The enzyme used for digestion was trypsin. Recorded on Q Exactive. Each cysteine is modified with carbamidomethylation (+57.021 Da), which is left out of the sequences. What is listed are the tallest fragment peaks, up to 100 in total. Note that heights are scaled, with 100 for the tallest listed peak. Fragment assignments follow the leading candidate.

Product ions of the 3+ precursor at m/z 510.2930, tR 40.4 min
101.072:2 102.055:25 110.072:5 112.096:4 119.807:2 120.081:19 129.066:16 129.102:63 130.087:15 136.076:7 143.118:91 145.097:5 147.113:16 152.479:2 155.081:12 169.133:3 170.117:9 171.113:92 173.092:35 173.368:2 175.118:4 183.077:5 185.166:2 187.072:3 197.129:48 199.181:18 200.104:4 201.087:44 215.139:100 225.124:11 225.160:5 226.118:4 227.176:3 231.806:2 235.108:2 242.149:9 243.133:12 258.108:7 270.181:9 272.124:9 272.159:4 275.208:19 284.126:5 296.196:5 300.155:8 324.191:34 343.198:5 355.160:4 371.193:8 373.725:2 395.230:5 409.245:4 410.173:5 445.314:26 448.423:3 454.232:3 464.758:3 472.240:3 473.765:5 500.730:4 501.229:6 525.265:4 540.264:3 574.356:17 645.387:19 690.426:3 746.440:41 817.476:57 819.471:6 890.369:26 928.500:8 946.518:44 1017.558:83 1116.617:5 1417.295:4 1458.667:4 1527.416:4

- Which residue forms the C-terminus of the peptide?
  That is lysine (K).

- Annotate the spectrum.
  147.11 → y1
275.21 → y2
445.31 → y4
574.36 → y5
645.39 → y6
746.44 → y7
373.73 → y7++
817.48 → y8
409.25 → y8++
946.52 → y9
473.77 → y9++
1017.56 → y10
1116.62 → y11
243.13 → b2
129.10 → y1-H2O
130.09 → y1-NH3
928.50 → y9-H2O
464.76 → y9-H2O++
225.12 → b2-H2O
324.19 → b3-H2O
395.23 → b4-H2O
102.06 → a1
215.14 → a2
143.12 → internal VA-CO
145.10 → internal AT-CO
155.08 → internal AT-H2O
171.11 → internal VA
173.09 → internal AT
183.08 → internal AE-H2O
187.07 → internal EG
201.09 → internal AE
242.15 → internal AVA
258.11 → internal AEG
270.18 → internal VAV
272.12 → internal AEA
300.16 → internal VAE
371.19 → internal AVAE

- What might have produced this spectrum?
  EIVAVAEATAEGIKK, firm, 99%

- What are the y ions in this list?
  y1, y2, y4, y5, y6, y7, y8, y9, y10 and y11.

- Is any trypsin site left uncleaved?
  Count: 1. Location: after K14.

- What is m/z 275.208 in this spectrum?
  The ion y2 gives the peak at m/z 275.208; it corresponds to the last 2 residues (KK), charge 1+.